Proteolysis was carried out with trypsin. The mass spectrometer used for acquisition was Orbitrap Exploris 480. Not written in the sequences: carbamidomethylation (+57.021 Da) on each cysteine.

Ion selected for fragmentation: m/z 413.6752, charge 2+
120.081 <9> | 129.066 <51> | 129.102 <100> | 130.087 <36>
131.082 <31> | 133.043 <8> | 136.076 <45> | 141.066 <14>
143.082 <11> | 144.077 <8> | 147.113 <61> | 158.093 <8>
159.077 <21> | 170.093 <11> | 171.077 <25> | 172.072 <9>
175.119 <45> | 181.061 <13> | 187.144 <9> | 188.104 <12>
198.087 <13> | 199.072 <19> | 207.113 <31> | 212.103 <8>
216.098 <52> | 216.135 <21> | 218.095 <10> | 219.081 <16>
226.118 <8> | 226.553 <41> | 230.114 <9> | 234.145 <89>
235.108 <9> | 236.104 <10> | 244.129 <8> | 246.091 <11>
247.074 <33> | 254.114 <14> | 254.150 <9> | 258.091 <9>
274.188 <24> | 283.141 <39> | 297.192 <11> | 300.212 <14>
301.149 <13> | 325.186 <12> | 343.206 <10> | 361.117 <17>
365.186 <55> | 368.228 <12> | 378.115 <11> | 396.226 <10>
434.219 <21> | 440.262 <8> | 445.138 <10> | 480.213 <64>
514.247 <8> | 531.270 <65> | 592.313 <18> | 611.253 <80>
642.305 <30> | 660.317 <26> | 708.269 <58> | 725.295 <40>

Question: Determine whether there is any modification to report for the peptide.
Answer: None.

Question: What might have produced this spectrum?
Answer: TNMDMSK
Match confidence: 99%

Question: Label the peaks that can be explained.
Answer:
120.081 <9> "unassigned" | 129.066 <51> "unassigned" | 129.102 <100> "y1-18" | 130.087 <36> "y1-17"
131.082 <31> "unassigned" | 133.043 <8> "unassigned" | 136.076 <45> "unassigned" | 141.066 <14> "unassigned"
143.082 <11> "unassigned" | 144.077 <8> "unassigned" | 147.113 <61> "y1" | 158.093 <8> "unassigned"
159.077 <21> "unassigned" | 170.093 <11> "unassigned" | 171.077 <25> "unassigned" | 172.072 <9> "unassigned"
175.119 <45> "unassigned" | 181.061 <13> "unassigned" | 187.144 <9> "unassigned" | 188.104 <12> "a2"
198.087 <13> "b2-18" | 199.072 <19> "b2-17" | 207.113 <31> "unassigned" | 212.103 <8> "unassigned"
216.098 <52> "b2" | 216.135 <21> "y2-18" | 218.095 <10> "unassigned" | 219.081 <16> "unassigned"
226.118 <8> "unassigned" | 226.553 <41> "unassigned" | 230.114 <9> "unassigned" | 234.145 <89> "y2"
235.108 <9> "unassigned" | 236.104 <10> "unassigned" | 244.129 <8> "unassigned" | 246.091 <11> "unassigned"
247.074 <33> "unassigned" | 254.114 <14> "unassigned" | 254.150 <9> "unassigned" | 258.091 <9> "unassigned"
274.188 <24> "unassigned" | 283.141 <39> "unassigned" | 297.192 <11> "unassigned" | 300.212 <14> "unassigned"
301.149 <13> "unassigned" | 325.186 <12> "unassigned" | 343.206 <10> "unassigned" | 361.117 <17> "int(NMD)"
365.186 <55> "y3" | 368.228 <12> "unassigned" | 378.115 <11> "int(MDM)" | 396.226 <10> "unassigned"
434.219 <21> "unassigned" | 440.262 <8> "unassigned" | 445.138 <10> "b4-17" | 480.213 <64> "y4"
514.247 <8> "unassigned" | 531.270 <65> "unassigned" | 592.313 <18> "unassigned" | 611.253 <80> "y5"
642.305 <30> "unassigned" | 660.317 <26> "unassigned" | 708.269 <58> "y6-17" | 725.295 <40> "y6"